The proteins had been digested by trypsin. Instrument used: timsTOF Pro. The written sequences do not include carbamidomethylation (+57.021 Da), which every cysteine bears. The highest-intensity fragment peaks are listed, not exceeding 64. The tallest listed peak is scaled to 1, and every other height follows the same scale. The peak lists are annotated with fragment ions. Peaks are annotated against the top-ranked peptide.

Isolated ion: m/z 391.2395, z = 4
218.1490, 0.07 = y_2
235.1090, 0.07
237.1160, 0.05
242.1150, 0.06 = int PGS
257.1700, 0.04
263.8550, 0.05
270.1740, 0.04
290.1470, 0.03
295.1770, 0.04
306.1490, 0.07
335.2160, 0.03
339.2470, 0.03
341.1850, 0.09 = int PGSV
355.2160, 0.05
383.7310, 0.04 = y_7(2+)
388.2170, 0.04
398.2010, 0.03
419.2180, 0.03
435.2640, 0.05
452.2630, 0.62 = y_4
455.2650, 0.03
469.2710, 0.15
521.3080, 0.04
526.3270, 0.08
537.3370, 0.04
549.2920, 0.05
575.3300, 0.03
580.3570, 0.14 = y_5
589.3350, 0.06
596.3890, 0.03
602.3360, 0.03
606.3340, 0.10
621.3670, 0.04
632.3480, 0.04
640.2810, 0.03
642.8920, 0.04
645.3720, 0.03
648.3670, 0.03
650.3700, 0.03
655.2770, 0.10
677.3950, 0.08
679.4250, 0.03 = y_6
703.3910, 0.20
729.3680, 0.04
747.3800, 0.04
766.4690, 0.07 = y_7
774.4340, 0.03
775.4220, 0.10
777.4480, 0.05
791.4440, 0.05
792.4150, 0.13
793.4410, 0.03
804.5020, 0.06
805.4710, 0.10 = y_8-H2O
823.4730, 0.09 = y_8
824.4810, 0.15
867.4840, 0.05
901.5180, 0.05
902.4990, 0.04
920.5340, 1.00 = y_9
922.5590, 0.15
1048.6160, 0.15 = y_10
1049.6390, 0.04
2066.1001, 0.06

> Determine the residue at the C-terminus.
K, lysine.

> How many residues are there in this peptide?
Its length is 15 residues.

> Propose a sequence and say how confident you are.
GMVIIKPGSVKPHAK
Probability: 99%
Close rivals: nothing close

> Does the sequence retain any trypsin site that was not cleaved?
No missed sites.

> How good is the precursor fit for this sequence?
The theoretical value, m/z 391.2366, yields a relative error of +7.3 ppm.

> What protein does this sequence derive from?
Elongation factor Tu (tuf, A5FIJ9), residues 291 to 305.

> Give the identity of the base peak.
m/z 920.5340, ion y_9, the last 9 residues (PGSVKPHAK), charge 1+.